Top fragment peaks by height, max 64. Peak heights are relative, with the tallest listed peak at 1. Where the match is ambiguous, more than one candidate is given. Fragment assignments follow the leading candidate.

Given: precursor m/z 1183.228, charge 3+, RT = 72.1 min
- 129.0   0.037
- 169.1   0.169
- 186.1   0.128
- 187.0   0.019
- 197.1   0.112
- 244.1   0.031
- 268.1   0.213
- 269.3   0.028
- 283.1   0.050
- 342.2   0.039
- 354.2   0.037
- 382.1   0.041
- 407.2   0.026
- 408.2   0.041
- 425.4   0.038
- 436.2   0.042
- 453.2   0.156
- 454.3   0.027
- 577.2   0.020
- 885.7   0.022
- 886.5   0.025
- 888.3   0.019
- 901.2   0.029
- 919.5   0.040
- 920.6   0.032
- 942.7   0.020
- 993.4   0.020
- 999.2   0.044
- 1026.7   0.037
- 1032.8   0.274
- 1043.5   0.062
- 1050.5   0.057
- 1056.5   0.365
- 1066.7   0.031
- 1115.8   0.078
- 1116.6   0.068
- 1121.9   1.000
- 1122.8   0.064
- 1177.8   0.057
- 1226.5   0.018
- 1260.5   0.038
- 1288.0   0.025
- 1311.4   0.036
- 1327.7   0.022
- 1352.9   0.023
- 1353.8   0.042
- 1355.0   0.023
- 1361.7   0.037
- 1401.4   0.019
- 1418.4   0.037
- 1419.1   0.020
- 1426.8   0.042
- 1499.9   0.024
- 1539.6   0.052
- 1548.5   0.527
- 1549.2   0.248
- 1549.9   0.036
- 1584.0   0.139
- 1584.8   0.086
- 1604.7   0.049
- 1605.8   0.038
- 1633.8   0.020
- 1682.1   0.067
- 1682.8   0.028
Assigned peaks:
244.1 → y2 +PK
407.2 → y3 +Y
577.2 → y5 +GL
919.5 → y8 +LKT
885.7 → y15^2
1418.4 → y24^2
1548.5 → y26^2 +PY
1032.8 → y26^3
1584.0 → y27^2 +A
1056.5 → y27^3
1682.1 → y29^2 +PV
1121.9 → y29^3
186.1 → b2 +GQ
283.1 → b3 +P
382.1 → b4 +V
453.2 → b5 +A
129.0 → y1-18
169.1 → b2-17
436.2 → b5-17
1426.8 → b25-18^2
454.3 → b5 M+1
First choice: GQPVAPYNTTQFLMDDHDQEEPDLKTGLYPK
Confidence: near certain
Close rivals: n/a
Elemental formula: C157H235N39O53S
Calculated monoisotopic mass: 3546.6613 Da
Backbone bonds with an ion: 10 of 30
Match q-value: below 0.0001
Protein: Protein HEXIM1 (Hexim1, Q8R409)
Residues: 194-224
Taxon: Mus musculus
Precursor neutral mass: 3546.662 Da
Order not fixed by the main ion series: G1-Q2, P6-Y7, N8-D16, H17-D23, L24-T26, G27-L28, P30-K31

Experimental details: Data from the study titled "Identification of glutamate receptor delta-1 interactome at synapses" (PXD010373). Derived from Mus musculus. The sample: strain: Swiss; material: brain synaptic membrane fraction; time: postnatal day 15; extract: immunoprecipitation, on-bead tryptic digest. Enzyme: trypsin. For these measurements the instrument was Orbitrap Fusion Lumos and fragmentation was done by HCD. The fragment scans are low resolution (about ±0.5 m/z).